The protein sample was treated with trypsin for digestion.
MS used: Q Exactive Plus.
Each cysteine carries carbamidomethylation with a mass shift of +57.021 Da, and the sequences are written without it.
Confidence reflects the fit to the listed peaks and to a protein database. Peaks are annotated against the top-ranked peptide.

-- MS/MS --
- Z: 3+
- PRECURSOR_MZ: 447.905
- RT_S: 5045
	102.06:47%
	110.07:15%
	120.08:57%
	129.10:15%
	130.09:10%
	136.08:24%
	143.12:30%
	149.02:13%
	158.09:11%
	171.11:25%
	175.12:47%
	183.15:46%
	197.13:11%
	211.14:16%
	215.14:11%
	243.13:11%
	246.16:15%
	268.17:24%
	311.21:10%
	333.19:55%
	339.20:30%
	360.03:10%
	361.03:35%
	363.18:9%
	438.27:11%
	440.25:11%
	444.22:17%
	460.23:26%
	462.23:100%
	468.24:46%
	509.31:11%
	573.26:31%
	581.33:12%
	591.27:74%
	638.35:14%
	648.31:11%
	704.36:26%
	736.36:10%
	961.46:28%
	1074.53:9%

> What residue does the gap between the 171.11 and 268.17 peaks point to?
For a gap of 97.06, the match is proline (P), with residue mass 97.05.

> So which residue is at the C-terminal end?
Arginine, R.

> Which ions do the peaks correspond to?
y1 +R (175.12) | y2 +A (246.16) | y3 +S (333.19) | y4 +E (462.23) | y5 +Q[+0.9840] (591.27) | y6 +L (704.36) | y9 +GAE (961.46) | y10 +L (1074.53) | b2 +VA (171.11) | b3 +P (268.17) | b5 +LG (438.27) | b6 +A (509.31) | b7 +E (638.35) | y1-NH3 (158.09) | y4-H2O (444.22) | y5-H2O (573.26) | a2 (143.12) | PL-CO internal (183.15) | PL internal (211.14) | EL-CO internal (215.14) | EL internal (243.13) | APLG internal (339.20) | PLGAE internal (468.24) | PLGAEL internal (581.33) | imm E (102.06)

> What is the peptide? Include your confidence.
VAPLGAELQ[+0.9840]ESAR, 99%

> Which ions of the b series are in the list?
b2, b3, b5, b6 and b7.

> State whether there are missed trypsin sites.
It has none.

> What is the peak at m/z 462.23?
The peak at m/z 462.23 belongs to y4, i.e. the last 4 residues (ESAR), charge 1+.

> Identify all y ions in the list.
y1, y2, y3, y4, y5, y6, y9 and y10.